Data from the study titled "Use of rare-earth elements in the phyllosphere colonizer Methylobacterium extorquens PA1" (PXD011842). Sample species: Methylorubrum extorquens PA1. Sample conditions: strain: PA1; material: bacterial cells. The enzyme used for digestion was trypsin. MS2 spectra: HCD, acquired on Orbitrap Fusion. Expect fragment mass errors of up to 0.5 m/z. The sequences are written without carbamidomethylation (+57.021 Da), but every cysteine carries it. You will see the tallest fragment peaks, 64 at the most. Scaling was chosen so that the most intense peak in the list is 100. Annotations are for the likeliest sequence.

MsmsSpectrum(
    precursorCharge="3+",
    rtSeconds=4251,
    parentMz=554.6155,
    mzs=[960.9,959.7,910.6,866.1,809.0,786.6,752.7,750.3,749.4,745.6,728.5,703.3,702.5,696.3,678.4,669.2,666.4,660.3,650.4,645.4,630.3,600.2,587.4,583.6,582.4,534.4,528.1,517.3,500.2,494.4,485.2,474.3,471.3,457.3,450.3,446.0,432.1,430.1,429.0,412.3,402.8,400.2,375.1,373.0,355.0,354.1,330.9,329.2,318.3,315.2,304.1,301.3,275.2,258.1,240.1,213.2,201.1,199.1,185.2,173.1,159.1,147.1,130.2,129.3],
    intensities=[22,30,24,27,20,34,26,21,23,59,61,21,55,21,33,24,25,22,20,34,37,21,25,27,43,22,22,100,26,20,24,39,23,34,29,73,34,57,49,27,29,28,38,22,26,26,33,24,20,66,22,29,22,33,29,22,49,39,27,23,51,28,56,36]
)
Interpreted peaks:
147.1	y1
318.3	y2
446.0	y3
517.3	y4
630.3	y5
745.6	y6
304.1	b3
375.1	b4
660.3	b6
402.8	b8^2
500.2	y4-NH3
450.3	b9-H2O^2
749.4	b14-H2O^2
430.1	y7^2 or y11^3
159.1	imm(W)
Best hit: MDGAWVGSIDIAQK[+43.0058]K
P(correct): 0.90
Alternatives: -
PTMs: carbamylation on K14 | Backbone bonds with an ion: 10 of 14 | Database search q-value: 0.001 | Species: Methylorubrum extorquens | Order taken from the database: M1-G3, W5-V6, G7-S8